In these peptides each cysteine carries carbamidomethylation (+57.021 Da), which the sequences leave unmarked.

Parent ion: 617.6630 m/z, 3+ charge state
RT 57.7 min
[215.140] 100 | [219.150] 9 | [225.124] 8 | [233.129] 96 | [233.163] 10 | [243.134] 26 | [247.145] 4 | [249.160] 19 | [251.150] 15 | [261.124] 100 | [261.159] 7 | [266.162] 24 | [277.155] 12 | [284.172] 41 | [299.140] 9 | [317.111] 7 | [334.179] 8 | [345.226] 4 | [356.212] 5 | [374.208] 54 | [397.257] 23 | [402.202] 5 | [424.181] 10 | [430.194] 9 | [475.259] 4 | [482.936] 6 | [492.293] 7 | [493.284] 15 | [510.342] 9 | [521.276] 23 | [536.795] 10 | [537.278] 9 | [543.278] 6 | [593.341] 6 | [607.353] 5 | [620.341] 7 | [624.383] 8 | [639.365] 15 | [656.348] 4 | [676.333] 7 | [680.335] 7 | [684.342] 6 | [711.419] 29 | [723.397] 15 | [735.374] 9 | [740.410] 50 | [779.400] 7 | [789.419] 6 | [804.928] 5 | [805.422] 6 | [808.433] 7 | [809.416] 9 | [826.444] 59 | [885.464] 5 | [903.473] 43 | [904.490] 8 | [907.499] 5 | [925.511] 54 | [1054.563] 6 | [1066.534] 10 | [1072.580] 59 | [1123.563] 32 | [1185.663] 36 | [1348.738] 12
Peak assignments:
284.17	y2
397.26	y3
510.34	y4
624.38	y5
711.42	y6
356.21	y6++
826.44	y7
925.51	y8
1072.58	y9
536.80	y9++
1185.66	y10
593.34	y10++
1348.74	y11
723.40	y12++
804.93	y13++
243.13	b2
779.40	b6
266.16	y2-H2O
607.35	y5-NH3
808.43	y7-H2O
809.42	y7-NH3
907.50	y8-H2O
1054.56	y9-H2O
225.12	b2-H2O
215.14	a2
219.15	int. FV-CO
233.13	int. YP-CO
247.15	int. FV
249.16	int. IY-CO
251.15	int. LH
261.12	int. YP
261.16	int. LF
277.16	int. IY
317.11	int. DSN
374.21	int. IYP
430.19	int. DSNI
475.26	int. LFVD
521.28	int. PYLF
735.37	int. PYLFVD
Best hit: EIYPYLFVDSNILHK
Posterior probability: 99%
Mods: none
Elemental formula: C89H131N19O24
Theoretical neutral mass: 1849.9614 Da
Bond coverage: 12 of 14
Termini: one end was not made by the enzyme
Residues whose order the peaks leave open: E1-I2, H14-K15

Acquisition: Biological source: Galleria mellonella. Sample conditions: material: saliva; time: larva; medium: beeswax. The proteins underwent trypsin digestion. The mass spectrometer was Q Exactive HF.